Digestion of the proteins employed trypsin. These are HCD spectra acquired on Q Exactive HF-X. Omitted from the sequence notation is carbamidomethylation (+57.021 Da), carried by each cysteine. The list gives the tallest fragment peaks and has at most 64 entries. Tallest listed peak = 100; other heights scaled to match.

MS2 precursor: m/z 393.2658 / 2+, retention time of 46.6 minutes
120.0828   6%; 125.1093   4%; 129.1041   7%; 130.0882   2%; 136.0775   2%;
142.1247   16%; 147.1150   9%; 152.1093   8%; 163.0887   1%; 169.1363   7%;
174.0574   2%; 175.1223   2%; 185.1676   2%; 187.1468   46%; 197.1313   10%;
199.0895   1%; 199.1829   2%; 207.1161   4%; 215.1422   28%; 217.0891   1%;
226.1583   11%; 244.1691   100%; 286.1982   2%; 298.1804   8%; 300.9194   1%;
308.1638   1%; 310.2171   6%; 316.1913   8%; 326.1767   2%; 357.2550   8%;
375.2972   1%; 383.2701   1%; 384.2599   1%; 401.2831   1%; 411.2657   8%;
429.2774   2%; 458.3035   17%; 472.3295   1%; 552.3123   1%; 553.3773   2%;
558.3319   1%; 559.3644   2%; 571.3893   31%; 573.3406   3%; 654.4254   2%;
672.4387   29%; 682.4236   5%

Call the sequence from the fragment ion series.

Neutral mass 784.517 Da (precursor m/z 393.2658, 2+).

y fragments, read from the C-terminus, starting with one water and one proton (19.018):
y1 147.1150: +128.0972 = K
y2 244.1691: +97.0541 = P
y3 357.2550: +113.0859 = L/I
y4 458.3035: +101.0485 = T
y5 571.3893: +113.0858 = L/I
y6 672.4387: +101.0494 = T
From the final y ion to the full peptide (MH+): 113.09 = L/I

b series, read from the N-terminus, beginning at a proton (1.007):
b2 215.1422: +214.1349 = possibly L/I + T
b4 429.2774: +214.1352 = possibly L/I + T
Delta (MH+ - H2O - last b): 338.24 = a stretch of undetermined residues

The peptide comes out as LTITIPK, calculated mass 784.506 Da. Telling L from I takes more than these masses.

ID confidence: almost certain
Assignments: [(129.1041, "y1-H2O"), (130.0882, "y1-NH3"), (147.1150, "y1"), (187.1468, "a2"), (197.1313, "b2-H2O"), (215.1422, "b2"), (226.1583, "y2-H2O"), (244.1691, "y2"), (286.1982, "y5²⁺"), (298.1804, "internal-TIT-H2O"), (310.2171, "b3-H2O"), (316.1913, "internal-TIT"), (357.2550, "y3"), (384.2599, "precursor-H2O²⁺"), (401.2831, "a4"), (411.2657, "b4-H2O"), (429.2774, "b4"), (458.3035, "y4"), (553.3773, "y5-H2O"), (571.3893, "y5"), (654.4254, "y6-H2O"), (672.4387, "y6")]